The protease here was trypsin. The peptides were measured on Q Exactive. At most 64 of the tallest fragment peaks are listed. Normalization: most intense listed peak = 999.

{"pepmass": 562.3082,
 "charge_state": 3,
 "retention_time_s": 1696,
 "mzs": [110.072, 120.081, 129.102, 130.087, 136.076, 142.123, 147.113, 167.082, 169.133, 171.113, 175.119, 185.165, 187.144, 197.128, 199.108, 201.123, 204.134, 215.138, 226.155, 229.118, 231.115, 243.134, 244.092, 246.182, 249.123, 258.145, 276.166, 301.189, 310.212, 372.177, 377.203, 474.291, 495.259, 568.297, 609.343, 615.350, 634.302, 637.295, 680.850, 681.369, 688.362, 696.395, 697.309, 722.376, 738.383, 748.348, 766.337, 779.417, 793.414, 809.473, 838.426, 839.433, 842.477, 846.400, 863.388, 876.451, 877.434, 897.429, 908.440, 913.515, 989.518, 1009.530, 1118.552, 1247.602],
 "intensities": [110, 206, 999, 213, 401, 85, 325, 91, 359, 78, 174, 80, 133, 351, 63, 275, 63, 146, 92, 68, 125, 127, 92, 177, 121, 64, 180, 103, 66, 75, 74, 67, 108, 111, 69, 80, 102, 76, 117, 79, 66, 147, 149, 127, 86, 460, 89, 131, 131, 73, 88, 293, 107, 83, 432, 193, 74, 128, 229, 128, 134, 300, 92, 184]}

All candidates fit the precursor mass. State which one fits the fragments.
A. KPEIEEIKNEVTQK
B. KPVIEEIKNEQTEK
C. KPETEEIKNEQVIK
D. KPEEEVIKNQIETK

KPVIEEIKNEQTEK, choice B.

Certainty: 0.99
Marked peaks: y1 = 147.11, y3 = 377.20, y5 = 634.30, y6 = 748.35, y7 = 876.45, y8 = 989.52, y8²⁺ = 495.26, y9 = 1118.55, y10 = 1247.60, y11²⁺ = 680.85, b2 = 226.16, b6 = 696.40, b7 = 809.47, y1-H2O = 129.10, y1-NH3 = 130.09, y2-H2O = 258.15, internal-PVI = 310.21, internal-IEE = 372.18, internal-PVIEE = 568.30